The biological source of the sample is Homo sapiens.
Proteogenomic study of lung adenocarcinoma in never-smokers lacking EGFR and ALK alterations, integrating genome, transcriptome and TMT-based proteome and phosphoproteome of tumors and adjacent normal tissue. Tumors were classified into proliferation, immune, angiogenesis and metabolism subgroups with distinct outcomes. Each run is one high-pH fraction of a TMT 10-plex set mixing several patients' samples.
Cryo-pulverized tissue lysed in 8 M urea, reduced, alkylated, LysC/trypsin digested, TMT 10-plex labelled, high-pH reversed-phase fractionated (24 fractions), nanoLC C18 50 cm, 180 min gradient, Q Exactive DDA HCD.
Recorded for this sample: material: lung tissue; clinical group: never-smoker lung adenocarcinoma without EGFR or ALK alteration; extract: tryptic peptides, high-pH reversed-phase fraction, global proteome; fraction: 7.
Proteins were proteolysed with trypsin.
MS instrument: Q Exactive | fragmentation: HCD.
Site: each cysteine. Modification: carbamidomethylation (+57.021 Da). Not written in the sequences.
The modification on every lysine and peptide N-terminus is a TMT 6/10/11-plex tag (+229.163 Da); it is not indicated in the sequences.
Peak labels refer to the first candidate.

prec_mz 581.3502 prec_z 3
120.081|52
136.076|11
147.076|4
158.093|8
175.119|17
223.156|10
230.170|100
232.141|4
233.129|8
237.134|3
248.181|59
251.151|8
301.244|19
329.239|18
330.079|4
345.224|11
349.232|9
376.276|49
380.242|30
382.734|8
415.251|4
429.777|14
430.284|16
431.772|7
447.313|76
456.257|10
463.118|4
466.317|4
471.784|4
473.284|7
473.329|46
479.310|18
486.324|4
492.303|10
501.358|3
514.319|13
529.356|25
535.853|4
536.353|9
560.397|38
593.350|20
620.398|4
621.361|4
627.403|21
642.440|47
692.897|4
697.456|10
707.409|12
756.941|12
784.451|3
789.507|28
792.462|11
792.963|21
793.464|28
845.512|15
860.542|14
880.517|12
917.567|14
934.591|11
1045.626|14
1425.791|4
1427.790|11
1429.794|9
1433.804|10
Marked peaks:
376.276  y1 +K
473.329  y2 +P
620.398  y3 +F
880.517  y5 +PY
707.409  y9++
329.239  b1 +V
492.303  b2 +Y
593.350  b3 +T
431.772  b5++ +IR
845.512  b5-NH3
471.784  b6-NH3++
301.244  a1
120.081  imm. F
136.076  imm. Y
230.170  whole tag
Proposed peptide: VYTIRPYFPK
Chance of being right: 99%
PTMs: only the fixed ones
Precursor mass error: -2.6 ppm
Explained intensity: 35%
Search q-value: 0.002
Measured neutral mass: 1741.029 Da